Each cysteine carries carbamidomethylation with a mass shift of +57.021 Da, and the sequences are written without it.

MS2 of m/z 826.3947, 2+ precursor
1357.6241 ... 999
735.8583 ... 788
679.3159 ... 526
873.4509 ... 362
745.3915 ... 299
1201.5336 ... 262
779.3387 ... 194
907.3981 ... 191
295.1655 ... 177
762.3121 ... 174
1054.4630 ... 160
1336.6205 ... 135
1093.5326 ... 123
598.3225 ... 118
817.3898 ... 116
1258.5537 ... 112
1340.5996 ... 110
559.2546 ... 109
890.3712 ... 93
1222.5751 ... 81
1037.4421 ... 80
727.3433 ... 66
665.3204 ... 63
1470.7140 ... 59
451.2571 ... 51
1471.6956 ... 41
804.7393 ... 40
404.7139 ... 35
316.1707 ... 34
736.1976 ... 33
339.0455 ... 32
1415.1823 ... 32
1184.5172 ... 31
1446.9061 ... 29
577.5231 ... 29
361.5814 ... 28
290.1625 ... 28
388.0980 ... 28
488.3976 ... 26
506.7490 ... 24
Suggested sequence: AMLNEGYQFFGVLY
Confidence in the match: 99%
Modified residues: none | Monoisotopic mass: 1650.7752 Da | Share of listed intensity explained: 69% | Bond coverage: 10 of 13 | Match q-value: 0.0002 | Cleavage: one end was not made by the enzyme | Residues whose order the peaks leave open: A1-L3, G6-Y7
Peak annotations: 295.1655: y2; 316.1707: b3; 451.2571: y4; 559.2546: b5; 598.3225: y5; 745.3915: y6; 762.3121: b7-NH3; 779.3387: b7; 817.3898: p-H2O++; 873.4509: y7; 890.3712: b8-NH3; 907.3981: b8; 1037.4421: b9-NH3; 1054.4630: b9; 1093.5326: y9; 1184.5172: b10-NH3; 1201.5336: b10; 1222.5751: y10; 1258.5537: b11; 1336.6205: y11; 1340.5996: b12-NH3; 1357.6241: b12; 1470.7140: b13

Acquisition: organism=Staphylococcus aureus. Sample details: strain: USA300 JE2; material: cells; medium: tryptic soy agar with 100 mM MgCl2; time: 24 h growth; extract: streptavidin enrichment of probe-labelled proteins. Enzymatic digestion was performed using trypsin. Instrument and fragmentation method: LTQ Orbitrap, CID.